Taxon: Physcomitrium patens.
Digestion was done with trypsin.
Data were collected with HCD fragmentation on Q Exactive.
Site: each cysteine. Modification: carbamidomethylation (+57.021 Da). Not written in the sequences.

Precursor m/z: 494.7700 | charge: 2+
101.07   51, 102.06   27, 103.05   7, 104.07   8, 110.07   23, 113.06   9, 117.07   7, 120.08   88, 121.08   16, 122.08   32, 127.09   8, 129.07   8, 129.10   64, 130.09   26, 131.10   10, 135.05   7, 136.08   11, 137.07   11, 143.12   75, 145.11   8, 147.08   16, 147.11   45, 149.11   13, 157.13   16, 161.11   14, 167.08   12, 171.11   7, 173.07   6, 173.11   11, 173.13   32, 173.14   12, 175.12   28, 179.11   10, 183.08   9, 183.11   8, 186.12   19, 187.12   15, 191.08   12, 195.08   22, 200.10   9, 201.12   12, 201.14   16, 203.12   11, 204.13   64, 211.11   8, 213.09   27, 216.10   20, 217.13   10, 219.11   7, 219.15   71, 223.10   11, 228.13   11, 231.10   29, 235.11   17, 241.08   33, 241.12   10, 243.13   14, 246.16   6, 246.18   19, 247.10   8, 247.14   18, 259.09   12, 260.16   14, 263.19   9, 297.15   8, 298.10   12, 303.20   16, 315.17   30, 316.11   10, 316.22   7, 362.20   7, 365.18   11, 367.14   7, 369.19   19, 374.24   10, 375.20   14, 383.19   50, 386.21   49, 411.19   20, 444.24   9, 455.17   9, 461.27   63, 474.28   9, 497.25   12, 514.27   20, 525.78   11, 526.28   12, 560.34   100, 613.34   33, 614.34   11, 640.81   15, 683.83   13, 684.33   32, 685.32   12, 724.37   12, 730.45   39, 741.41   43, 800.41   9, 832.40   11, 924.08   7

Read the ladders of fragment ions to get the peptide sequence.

Precursor: m/z 494.7700; charge: 2+; neutral mass: 987.525 Da.

Here is the y series, read from the C-terminus and starting from water plus a proton (19.018):
y1 147.11: +128.09 = K
y2 246.18: +99.07 = V
y3 374.24: +128.06 = Q
y4 461.27: +87.03 = S
y5 560.34: +99.07 = V
y7 730.45: +170.11 = a gap, perhaps A + V, or G + L/I
Step from the final y ion to the whole peptide (MH+): 258.08 = a mass that would fit E + E

b ladder (N-terminus first), start = proton (1.007):
b2 259.09: +258.08 = a mass that would fit E + E
b3 316.11: +57.02 = G

Across the two ladders, b 316.11 to the complement of y 560.34: 113.09 = L/I

Reading, N- to C-terminus: <gap 258.08>GLVSQVK (unresolved stretches are given as masses). L is written for L/I.

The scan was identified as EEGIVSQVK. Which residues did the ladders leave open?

EE accounts for the 258.08 gap (calc. 258.085).
Whole peptide: calculated 987.524 Da, measured 987.525.

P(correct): 99%
Fragment ions:
- 101.07: imm Q
- 102.06: a1
- 129.10: y1-18
- 130.09: y1-17
- 147.11: y1
- 231.10: a2
- 241.08: b2-18
- 246.18: y2
- 259.09: b2
- 297.15: internal VSQ-18
- 298.10: b3-18
- 315.17: internal VSQ
- 316.11: b3
- 374.24: y3
- 411.19: b4-18
- 444.24: y4-17
- 461.27: y4
- 560.34: y5
- 730.45: y7